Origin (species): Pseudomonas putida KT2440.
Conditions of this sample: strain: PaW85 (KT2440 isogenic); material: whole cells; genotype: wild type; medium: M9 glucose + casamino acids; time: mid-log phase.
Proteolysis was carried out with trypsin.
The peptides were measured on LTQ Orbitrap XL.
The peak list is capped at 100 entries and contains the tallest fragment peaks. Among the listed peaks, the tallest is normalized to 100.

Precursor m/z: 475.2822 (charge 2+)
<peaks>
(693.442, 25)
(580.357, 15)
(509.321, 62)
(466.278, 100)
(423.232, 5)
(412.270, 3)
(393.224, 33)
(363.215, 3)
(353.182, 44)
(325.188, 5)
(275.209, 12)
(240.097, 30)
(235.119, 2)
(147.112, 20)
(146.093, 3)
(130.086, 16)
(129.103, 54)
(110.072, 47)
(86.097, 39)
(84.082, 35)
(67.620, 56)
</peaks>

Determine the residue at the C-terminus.
Lysine, written K.

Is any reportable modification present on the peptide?
Negative.

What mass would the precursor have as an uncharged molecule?
948.550 Da, calculated as (m/z − 1.00728) × 2.

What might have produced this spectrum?
QQLAPHKK [confident, 99%]

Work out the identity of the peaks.
84.08 = imm K-NH3 | 86.10 = imm L/I | 110.07 = imm H | 129.10 = y1-H2O | 130.09 = y1-NH3 | 147.11 = y1 | 235.12 = internal PH | 240.10 = b2-NH3 | 275.21 = y2 | 353.18 = b3-NH3 | 363.22 = internal PHK | 393.22 = b7-H2O 2+ | 412.27 = y3 | 423.23 = b4-H2O | 466.28 = parent-H2O 2+ | 509.32 = y4 | 580.36 = y5 | 693.44 = y6

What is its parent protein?
Probable ATP-binding protein YheS (yheS, Q88RD6), residues 553 to 560.

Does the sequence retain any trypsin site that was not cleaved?
Missed cleavages: 1; C-terminal to K7.

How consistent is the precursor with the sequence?
Calc. m/z 475.2825, error -0.7 ppm.

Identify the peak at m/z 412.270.
The annotation at m/z 412.270 is y3, which stands for the last 3 residues (HKK), charge 1+.